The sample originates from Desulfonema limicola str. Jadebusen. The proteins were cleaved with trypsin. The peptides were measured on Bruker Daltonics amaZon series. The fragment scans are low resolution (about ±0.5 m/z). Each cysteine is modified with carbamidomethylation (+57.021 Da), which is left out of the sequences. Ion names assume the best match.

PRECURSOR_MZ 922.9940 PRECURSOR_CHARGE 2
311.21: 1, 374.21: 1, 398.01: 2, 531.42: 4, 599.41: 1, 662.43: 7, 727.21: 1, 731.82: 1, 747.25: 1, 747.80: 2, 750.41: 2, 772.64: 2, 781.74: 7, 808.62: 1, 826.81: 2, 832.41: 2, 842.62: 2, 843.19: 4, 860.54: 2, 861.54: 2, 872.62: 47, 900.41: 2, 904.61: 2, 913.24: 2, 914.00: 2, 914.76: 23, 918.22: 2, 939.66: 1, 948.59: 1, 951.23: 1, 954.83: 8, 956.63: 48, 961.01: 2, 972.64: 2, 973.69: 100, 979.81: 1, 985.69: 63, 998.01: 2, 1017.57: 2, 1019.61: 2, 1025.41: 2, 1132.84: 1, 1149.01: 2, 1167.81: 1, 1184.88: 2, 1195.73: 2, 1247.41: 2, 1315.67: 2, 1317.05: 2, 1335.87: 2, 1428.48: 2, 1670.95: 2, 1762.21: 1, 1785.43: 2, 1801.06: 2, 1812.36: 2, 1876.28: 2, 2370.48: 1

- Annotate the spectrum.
  531.42 -> y4; 662.43 -> y5; 872.62 -> y7; 985.69 -> y8; 781.74 -> y13++; 860.54 -> b8; 973.69 -> b9; 1670.95 -> b15; 956.63 -> b9-NH3; 914.00 -> parent-H2O++

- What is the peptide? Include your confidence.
    AVIINSDFLPIMENIR (99%)

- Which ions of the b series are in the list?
  b8, b9 and b15.

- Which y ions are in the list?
  y4, y5, y7, y8 and y13.